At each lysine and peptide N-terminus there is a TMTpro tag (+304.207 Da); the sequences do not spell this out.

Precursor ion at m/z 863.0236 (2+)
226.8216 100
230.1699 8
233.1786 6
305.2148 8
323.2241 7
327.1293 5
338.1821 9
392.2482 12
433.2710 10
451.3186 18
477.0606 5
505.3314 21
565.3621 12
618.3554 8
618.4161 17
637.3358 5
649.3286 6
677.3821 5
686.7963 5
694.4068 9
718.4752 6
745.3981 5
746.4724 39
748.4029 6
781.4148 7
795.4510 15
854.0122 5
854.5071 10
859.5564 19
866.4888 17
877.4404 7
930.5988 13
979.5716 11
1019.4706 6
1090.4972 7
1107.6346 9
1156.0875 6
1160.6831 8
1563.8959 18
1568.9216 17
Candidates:
1. SLLQIATENK - near certain, 99%
Chemical formula: C64[13C]14H135N15[15N]4O23 | Theoretical neutral mass: 1724.0329 Da | Mass error: -0.2 ppm | Backbone bonds with an ion: 9 of 9 | Protein: 2Fe-2S ferredoxin-type domain-containing protein (Bd1190, Q6MNQ1) | Protein positions: 19-28 | Precursor neutral mass: 1724.033 Da
Interpreted peaks:
226.8216 100 n/a
230.1699 8 n/a
233.1786 6 n/a
305.2148 8 cleaved tag
323.2241 7 n/a
327.1293 5 n/a
338.1821 9 n/a
392.2482 12 b1
433.2710 10 n/a
451.3186 18 y1
477.0606 5 n/a
505.3314 21 b2
565.3621 12 y2
618.3554 8 n/a
618.4161 17 b3
637.3358 5 n/a
649.3286 6 n/a
677.3821 5 y3-NH3
686.7963 5 n/a
694.4068 9 y3
718.4752 6 a4
745.3981 5 n/a
746.4724 39 b4
748.4029 6 n/a
781.4148 7 n/a
795.4510 15 y4
854.0122 5 precursor-H2O^2
854.5071 10 precursor-NH3^2
859.5564 19 b5
866.4888 17 y5
877.4404 7 n/a
930.5988 13 b6
979.5716 11 y6
1019.4706 6 n/a
1090.4972 7 n/a
1107.6346 9 y7
1156.0875 6 n/a
1160.6831 8 b8
1563.8959 18 n/a
1568.9216 17 n/a

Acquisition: The sample was taken from Bdellovibrio bacteriovorus HD100. Conditions of this sample: strain: HD100 and K-12 MG1655; material: cell pellet; genotype: wild type; medium: Ca/HEPES buffer. Protein cleavage by trypsin. The mass spectrometer used for acquisition was Orbitrap Fusion Lumos.